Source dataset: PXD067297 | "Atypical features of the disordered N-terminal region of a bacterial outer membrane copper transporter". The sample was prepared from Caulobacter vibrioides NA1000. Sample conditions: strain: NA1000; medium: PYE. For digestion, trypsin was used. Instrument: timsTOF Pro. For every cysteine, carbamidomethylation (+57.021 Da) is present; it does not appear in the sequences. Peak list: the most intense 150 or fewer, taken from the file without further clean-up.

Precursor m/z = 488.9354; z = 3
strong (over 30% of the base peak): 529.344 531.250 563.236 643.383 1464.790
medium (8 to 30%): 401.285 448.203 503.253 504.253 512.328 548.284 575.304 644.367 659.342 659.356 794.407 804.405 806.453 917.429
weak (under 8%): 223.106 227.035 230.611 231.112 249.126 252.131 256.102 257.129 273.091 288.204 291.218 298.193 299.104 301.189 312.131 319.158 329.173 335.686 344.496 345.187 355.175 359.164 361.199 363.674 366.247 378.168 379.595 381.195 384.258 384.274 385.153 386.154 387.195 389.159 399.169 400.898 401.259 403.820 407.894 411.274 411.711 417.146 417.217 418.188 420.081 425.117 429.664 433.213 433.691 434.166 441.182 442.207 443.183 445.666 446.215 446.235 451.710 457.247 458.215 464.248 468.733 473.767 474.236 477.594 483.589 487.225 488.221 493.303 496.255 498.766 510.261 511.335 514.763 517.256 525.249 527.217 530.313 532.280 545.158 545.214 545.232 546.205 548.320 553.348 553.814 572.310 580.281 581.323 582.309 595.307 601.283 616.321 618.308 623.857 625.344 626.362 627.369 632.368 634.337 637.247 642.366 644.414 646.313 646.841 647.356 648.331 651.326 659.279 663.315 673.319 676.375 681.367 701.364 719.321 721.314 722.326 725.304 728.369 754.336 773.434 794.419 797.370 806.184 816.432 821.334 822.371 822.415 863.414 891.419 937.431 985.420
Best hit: SDRTAKYNQLLR [high]
PTMs: none; Mass error: -0.1 ppm; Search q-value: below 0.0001; Precursor neutral mass: 1463.784 Da
Ion assignments: 1464.790 prec, 531.250 b5, 643.383 y5, 529.344 y4, 794.407 a7, 804.405 b7-H2O, 659.342 b6, 512.328 y4-NH3, 806.453 y6, 401.285 y3, 503.253 a5, 468.733 b8^2, 288.204 y2, 464.248 internal-TAKY, 230.611 b4^2, 359.164 b3, 442.207 b4-H2O, 443.183 b4-NH3, 384.258 y3-NH3, 511.335 y4-H2O, 553.814 y9^2, 411.711 b7^2, 626.362 y5-NH3, 822.415 b7